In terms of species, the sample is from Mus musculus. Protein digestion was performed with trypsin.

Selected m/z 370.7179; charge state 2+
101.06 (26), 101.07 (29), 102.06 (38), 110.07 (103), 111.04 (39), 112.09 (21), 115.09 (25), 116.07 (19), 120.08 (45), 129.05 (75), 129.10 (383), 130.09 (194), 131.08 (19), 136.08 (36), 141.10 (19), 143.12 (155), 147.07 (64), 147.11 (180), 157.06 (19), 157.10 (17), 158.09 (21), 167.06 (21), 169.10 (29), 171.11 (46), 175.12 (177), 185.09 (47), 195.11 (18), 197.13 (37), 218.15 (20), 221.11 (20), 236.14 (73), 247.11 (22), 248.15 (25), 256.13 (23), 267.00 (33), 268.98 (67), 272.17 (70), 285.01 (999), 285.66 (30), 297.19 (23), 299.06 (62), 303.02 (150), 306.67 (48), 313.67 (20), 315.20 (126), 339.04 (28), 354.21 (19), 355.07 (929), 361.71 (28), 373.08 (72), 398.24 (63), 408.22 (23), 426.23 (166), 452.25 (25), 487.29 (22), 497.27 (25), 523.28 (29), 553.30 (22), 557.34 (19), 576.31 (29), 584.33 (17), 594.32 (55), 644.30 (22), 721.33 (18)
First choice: EKAPPAK
Estimated confidence: doubtful
Other candidates: KEAPPAK [doubtful]
Another sequence also explains some of the peaks.
Assigned peaks, assuming the first:
  147.11 y_1
  218.15 y_2
  315.20 y_3
  426.23 b_4
  523.28 b_5
  594.32 b_6
  129.10 y_1-H2O
  130.09 y_1-NH3
  297.19 y_3-H2O
  408.22 b_4-H2O
  576.31 b_6-H2O
  102.06 a_1
  398.24 a_4
  361.71 p-H2O++